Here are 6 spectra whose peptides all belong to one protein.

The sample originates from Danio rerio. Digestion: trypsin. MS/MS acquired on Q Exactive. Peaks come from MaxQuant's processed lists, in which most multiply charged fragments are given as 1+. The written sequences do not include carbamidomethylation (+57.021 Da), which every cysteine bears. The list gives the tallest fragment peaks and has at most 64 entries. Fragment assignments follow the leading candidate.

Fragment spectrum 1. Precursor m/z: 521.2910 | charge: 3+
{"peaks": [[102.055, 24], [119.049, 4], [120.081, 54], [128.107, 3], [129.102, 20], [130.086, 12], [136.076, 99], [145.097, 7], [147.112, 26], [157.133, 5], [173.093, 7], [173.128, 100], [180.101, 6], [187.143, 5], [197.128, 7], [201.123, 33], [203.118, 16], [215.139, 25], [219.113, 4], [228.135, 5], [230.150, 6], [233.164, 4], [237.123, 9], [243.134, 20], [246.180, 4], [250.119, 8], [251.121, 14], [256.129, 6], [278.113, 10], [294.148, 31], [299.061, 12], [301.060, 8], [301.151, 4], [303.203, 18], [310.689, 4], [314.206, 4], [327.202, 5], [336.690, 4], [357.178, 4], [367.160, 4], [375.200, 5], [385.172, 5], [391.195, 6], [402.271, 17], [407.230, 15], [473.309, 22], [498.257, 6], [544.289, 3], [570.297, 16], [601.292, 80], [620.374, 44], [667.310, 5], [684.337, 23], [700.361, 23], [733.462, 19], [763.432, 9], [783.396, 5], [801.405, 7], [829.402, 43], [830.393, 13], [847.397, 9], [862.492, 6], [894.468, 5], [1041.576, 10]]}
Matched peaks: b5 (601.29) | imm(F) (120.08) | y6 (620.37) | b7 (829.40) | y1 (147.11) | imm(E) (102.06) | b6 (700.36) | y5 (473.31) | y1-18 (129.10) | y7 (733.46) | y3 (303.20) | y4 (402.27) | y1-17 (130.09) | a7 (801.41) | y8 (862.49) | internal FAVG (375.20) | internal AVG (228.14) | internal AVGV (327.20) | y2 (246.18) | y6^2 (310.69) | b5^2 (301.15)
Match: LRDTDVEIFAVGVK
Chance of being right: 0.99

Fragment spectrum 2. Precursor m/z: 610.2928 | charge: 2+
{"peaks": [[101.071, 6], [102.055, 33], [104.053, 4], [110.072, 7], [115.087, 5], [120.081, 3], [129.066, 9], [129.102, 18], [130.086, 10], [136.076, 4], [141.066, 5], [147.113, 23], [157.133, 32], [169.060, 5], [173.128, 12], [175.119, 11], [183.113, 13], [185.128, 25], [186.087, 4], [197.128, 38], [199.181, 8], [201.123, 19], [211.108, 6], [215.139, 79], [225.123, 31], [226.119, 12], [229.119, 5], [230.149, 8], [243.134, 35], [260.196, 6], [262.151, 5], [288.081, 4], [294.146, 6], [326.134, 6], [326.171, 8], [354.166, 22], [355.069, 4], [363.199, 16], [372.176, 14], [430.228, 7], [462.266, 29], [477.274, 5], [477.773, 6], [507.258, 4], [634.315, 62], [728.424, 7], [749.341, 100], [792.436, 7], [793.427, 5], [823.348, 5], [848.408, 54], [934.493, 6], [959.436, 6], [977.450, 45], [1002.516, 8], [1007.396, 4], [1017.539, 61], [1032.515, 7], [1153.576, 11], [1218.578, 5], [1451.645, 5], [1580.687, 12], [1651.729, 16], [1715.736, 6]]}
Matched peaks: y7 (749.34) | a2 (215.14) | y6 (634.32) | y8 (848.41) | y9 (977.45) | b2 (243.13) | a1 (102.06) | b2-18 (225.12) | y4 (462.27) | b3-18 (354.17) | internal VT (201.12) | y3 (363.20) | b3 (372.18) | internal VT-18 (183.11) | internal VT-28 (173.13) | y1 (175.12) | internal EV-18 (211.11) | y9-18 (959.44) | internal EV (229.12) | y2 (262.15) | internal DGD (288.08)
Match: ELEVDGDVTSR
Chance of being right: 0.99

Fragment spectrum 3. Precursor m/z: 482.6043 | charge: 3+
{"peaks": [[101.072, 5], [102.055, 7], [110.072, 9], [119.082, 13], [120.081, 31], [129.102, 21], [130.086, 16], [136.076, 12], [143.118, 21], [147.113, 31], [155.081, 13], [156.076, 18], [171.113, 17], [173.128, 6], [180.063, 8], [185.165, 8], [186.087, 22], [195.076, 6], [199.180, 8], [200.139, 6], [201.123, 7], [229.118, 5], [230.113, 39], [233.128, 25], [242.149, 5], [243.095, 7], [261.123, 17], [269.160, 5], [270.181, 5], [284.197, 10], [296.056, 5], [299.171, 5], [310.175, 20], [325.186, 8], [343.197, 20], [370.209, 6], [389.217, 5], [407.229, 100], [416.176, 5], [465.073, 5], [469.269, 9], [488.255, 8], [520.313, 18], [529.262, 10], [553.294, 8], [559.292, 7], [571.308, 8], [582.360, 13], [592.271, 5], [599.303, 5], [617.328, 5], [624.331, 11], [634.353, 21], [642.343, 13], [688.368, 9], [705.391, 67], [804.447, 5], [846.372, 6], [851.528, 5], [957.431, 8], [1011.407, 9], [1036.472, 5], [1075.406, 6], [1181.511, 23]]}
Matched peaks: y3 (407.23) | y6 (705.39) | b2 (230.11) | y1 (147.11) | internal PY-28 (233.13) | internal AN (186.09) | y1-18 (129.10) | internal AV-28 (143.12) | y5 (634.35) | b3 (343.20) | y2 (310.18) | y4 (520.31) | internal PY (261.12) | internal AV (171.11) | y1-17 (130.09) | b6 (642.34) | imm(Y) (136.08) | b6-18 (624.33) | y6-17 (688.37) | b5-18 (553.29) | b5 (571.31) | b3-18 (325.19) | internal LD-28 (201.12) | imm(Q) (101.07) | y3-18 (389.22) | internal QL (242.15) | y5-17 (617.33) | internal LD (229.12) | internal ANL (299.17)
Match: TQLLDAVANLPYK
Chance of being right: 0.99

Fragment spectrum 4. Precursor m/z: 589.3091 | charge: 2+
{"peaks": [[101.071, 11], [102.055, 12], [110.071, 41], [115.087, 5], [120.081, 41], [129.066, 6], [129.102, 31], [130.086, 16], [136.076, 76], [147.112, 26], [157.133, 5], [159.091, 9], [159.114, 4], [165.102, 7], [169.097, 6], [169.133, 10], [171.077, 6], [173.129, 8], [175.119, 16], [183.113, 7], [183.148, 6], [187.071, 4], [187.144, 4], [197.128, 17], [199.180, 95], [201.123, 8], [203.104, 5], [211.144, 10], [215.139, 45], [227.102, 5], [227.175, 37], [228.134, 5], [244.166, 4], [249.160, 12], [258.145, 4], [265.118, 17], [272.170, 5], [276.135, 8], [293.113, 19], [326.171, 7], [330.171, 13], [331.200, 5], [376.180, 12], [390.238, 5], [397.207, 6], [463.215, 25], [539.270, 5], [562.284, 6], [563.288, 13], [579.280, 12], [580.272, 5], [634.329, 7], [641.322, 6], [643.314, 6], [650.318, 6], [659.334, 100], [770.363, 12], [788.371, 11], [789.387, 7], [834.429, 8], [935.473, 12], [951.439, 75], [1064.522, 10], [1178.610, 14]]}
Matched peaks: y7 (659.33) | a2 (199.18) | imm(Y) (136.08) | y9 (951.44) | b2 (227.18) | y1-18 (129.10) | y1 (147.11) | y5 (463.22) | internal YE (293.11) | internal YE-28 (265.12) | internal PV (197.13) | y1-17 (130.09) | y7^2 (330.17) | imm(E) (102.06) | y8-18 (770.36) | y4 (376.18) | y8 (788.37) | internal PV-28 (169.13) | y10 (1064.52) | internal EPV (326.17) | y7-18 (641.32) | y6 (562.28) | internal EP (227.10) | b3 (390.24)
Match: LLYEPVSGGDK
Chance of being right: 0.99

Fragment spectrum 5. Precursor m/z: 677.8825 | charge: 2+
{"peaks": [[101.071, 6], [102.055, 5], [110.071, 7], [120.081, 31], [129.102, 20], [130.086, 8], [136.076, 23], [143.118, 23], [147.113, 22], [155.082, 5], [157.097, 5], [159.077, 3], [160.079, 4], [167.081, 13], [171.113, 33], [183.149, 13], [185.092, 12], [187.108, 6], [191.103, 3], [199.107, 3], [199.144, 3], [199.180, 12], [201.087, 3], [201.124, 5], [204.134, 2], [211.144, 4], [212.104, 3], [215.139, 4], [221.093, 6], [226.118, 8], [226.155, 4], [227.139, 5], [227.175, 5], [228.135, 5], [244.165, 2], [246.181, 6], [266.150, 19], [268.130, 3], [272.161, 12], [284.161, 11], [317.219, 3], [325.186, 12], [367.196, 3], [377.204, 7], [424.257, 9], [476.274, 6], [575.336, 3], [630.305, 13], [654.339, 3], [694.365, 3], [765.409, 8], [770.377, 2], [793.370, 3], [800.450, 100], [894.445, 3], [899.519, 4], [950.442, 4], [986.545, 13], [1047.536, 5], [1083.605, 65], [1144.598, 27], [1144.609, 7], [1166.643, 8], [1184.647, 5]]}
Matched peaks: y7 (800.45) | y10 (1083.61) | b2 (171.11) | a2 (143.12) | y1 (147.11) | y1-18 (129.10) | internal PSV-18 (266.15) | y9 (986.55) | internal PS-18 (167.08) | internal PS (185.09) | internal VPQ (325.19) | b3 (272.16) | internal PSV (284.16) | internal VPQV (424.26) | internal PQ (226.12) | y1-17 (130.09) | y11-18 (1166.64) | y3 (377.20) | internal SV (187.11) | imm(Q) (101.07) | y4 (476.27) | internal PS-28 (157.10) | y11 (1184.65) | internal QV (228.14) | imm(E) (102.06) | internal VT (201.12) | internal LT (215.14) | y8 (899.52) | y5 (575.34) | internal VV (199.14) | internal TP (199.11) | a3 (244.17)
Match: GLTPSVPQVVTEK
Chance of being right: 0.99

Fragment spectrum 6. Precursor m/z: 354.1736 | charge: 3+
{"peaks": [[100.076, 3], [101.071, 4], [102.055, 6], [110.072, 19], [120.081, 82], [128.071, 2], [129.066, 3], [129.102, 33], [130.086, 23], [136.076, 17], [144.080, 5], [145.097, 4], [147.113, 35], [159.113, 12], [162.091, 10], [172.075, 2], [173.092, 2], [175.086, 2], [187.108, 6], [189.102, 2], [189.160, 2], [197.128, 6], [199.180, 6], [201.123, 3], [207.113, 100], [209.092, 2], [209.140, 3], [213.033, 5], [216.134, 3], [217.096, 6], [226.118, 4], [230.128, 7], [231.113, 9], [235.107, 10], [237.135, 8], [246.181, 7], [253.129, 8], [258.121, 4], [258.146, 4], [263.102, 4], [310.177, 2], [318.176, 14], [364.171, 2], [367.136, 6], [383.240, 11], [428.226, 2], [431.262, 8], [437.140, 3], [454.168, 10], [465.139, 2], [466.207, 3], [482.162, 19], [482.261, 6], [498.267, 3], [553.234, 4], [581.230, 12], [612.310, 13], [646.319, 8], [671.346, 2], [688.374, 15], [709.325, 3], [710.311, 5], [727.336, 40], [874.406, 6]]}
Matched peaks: imm(F) (120.08) | y6 (727.34) | y1 (147.11) | y1-18 (129.10) | y1-17 (130.09) | imm(H) (110.07) | internal DNDH (482.16) | y5 (612.31) | a2 (159.11) | y3 (383.24) | y2 (246.18) | internal NDH (367.14) | b2 (187.11) | y7 (874.41) | y6-17 (710.31) | y4 (498.27) | y6-18 (709.33) | internal NDHV (466.21) | y6^2 (364.17)
Match: VSFDNDHVK
Chance of being right: 0.99

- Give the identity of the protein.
  Collagen alpha-1(XII) chain (col12a1a, A0AB32TBL0).